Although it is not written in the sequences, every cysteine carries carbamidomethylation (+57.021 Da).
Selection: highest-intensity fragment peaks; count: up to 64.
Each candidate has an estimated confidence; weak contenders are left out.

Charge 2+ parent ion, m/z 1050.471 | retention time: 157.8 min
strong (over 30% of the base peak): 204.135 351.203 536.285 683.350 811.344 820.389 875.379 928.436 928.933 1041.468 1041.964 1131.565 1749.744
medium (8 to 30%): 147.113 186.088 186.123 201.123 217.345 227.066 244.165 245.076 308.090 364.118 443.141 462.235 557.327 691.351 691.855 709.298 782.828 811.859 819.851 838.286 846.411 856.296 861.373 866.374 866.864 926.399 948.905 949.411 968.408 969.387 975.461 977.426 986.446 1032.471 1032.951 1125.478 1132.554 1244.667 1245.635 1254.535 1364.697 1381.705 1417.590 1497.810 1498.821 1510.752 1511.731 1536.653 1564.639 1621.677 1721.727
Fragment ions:
m/z 147.11: y1
m/z 204.14: y2
m/z 351.20: y3
m/z 536.29: y5
m/z 683.35: y6
m/z 846.41: y7
m/z 975.46: y8
m/z 1131.57: y9
m/z 1244.67: y10
m/z 1381.71: y11
m/z 691.35: y11²⁺
m/z 1510.75: y12
m/z 820.39: y13²⁺
m/z 928.44: y15²⁺
m/z 245.08: b2
m/z 856.30: b7
m/z 969.39: b8
m/z 1125.48: b9
m/z 1254.54: b10
m/z 1417.59: b11
m/z 709.30: b11²⁺
m/z 1564.64: b12
m/z 782.83: b12²⁺
m/z 1621.68: b13
m/z 811.34: b13²⁺
m/z 1749.74: b14
m/z 875.38: b14²⁺
m/z 948.91: b15²⁺
m/z 977.43: b16²⁺
m/z 186.12: y2-H2O
m/z 462.24: y4-NH3
m/z 1364.70: y11-NH3
m/z 227.07: b2-H2O
m/z 443.14: b4-H2O
m/z 838.29: b7-H2O
m/z 866.37: b14-H2O²⁺
m/z 866.86: b14-NH3²⁺
m/z 968.41: b16-H2O²⁺
m/z 1041.47: precursor-H2O²⁺
m/z 1041.96: precursor-NH3²⁺
m/z 186.09: internal GQ
m/z 691.86: y11²⁺ iso1
m/z 928.93: y15²⁺ iso1
m/z 949.41: b15²⁺ iso1
Peptide candidates:
* EDTDEEHLREYFGQFGK 99%
Mods: none
Molecular formula: C92H130N24O33
Matched intensity: 77%
Bond coverage: 14 of 16
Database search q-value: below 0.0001
From protein: Heterogeneous nuclear ribonucleoprotein A1a isoform X1 (hnrnpa1a, A0A8M9QHJ0)
Position in protein: 138-154
Protein's organism: Danio rerio
Observed mass: 2098.927 Da

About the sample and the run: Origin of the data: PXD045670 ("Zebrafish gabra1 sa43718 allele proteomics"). organism=Danio rerio. Conditions of this sample: material: whole brain homogenate. Cleavage enzyme: trypsin. Data acquired on Q Exactive.